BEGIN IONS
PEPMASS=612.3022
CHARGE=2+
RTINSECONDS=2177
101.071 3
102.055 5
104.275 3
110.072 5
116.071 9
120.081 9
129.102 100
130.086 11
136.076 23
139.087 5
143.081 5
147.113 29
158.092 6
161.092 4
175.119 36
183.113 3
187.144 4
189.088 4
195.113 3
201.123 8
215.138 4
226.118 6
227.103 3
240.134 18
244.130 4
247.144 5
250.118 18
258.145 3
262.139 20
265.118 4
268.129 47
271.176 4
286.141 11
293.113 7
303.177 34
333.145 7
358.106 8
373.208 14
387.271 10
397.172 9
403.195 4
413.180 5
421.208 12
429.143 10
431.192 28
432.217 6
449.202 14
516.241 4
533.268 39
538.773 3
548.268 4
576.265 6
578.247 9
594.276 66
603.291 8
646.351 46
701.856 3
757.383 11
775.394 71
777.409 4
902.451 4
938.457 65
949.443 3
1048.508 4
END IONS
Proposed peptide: (fo)-EKYEITEQR
Assignment confidence: about even, 60%
Other contenders: EK(fo)YEITEQR (less likely, 25%)
Too few site-determining ions to place the modification firmly.
Measured neutral mass: 1222.590 Da
Ions assigned for the first candidate: 101.071 is immonium Q, 102.055 is immonium E, 136.076 is immonium Y, 158.092 is y1-NH3, 175.119 is y1, 187.144 is int. IT-CO, 215.138 is int. IT, 258.145 is a2, 265.118 is int. YE-CO, 268.129 is b2-H2O, 286.141 is b2, 293.113 is int. YE, 303.177 is y2, 421.208 is a3, 431.192 is b3-H2O, 432.217 is y3, 449.202 is b3, 516.241 is y4-NH3, 533.268 is y4, 578.247 is b4, 603.291 is prec-H2O 2+, 646.351 is y5, 757.383 is y6-H2O, 775.394 is y6, 938.457 is y7

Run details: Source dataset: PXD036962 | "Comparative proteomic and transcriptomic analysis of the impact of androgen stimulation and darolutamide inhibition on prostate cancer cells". organism=Homo sapiens. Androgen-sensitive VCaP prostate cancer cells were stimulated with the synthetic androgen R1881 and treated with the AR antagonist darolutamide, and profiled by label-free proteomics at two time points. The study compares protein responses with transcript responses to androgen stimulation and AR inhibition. Conditions of this sample: strain: VCaP; material: prostate cancer cell line. The proteins were cleaved with trypsin. MS instrument: Q Exactive Plus | fragmentation: HCD.